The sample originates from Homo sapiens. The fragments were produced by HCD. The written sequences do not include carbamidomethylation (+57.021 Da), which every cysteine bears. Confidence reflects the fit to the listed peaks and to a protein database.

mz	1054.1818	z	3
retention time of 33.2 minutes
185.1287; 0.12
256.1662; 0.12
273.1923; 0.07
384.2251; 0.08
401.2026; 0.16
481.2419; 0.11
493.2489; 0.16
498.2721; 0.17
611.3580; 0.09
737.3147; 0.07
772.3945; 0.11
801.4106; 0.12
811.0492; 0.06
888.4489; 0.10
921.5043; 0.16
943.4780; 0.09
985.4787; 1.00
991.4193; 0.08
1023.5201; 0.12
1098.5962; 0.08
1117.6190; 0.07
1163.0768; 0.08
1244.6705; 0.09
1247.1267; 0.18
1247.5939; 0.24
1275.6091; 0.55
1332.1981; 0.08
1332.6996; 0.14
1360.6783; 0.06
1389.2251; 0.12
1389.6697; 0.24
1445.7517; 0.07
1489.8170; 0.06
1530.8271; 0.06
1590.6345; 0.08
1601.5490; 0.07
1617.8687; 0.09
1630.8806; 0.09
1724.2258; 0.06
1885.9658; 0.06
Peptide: IAAQNLGPASGHGTPASSPSSSSLPSPM(+15.99)SPTPR
Probability: 60%
Observed mass: 3159.524 Da
Matched peaks: 185.1287: b2; 256.1662: b3; 384.2251: b4; 401.2026: y7++; 481.2419: b5-NH3; 493.2489: y9++; 498.2721: b5; 611.3580: b6; 772.3945: y15++; 801.4106: y7; 985.4787: y9; 1275.6091: y27++